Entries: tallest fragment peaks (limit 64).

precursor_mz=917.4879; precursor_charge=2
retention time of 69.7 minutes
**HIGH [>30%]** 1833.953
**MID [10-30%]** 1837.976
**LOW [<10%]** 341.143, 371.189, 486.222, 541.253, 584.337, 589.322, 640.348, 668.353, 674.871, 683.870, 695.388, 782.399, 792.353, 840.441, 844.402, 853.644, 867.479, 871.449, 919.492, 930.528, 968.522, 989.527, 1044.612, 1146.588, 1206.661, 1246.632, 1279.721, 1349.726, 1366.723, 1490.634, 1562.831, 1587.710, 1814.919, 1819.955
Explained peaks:
mz,ion
589.322,y5
930.528,y8 +NKV
1206.661,y10 +YL
674.871,y12^2+ +AA
1562.831,y14 +VD
371.189,b3 +K[Formyl]DV
486.222,b4 +D
1146.588,b10
1833.953,p
Call: K[Formyl]DVDAAYLNKVELEAK [40%]
Precursor neutral mass: 1832.961 Da

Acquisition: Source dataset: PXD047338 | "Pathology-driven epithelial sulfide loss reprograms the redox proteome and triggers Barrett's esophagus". The sample material stems from Homo sapiens. Peptides were produced with trypsin as the protease. What were the spectra measured on? timsTOF Pro 2.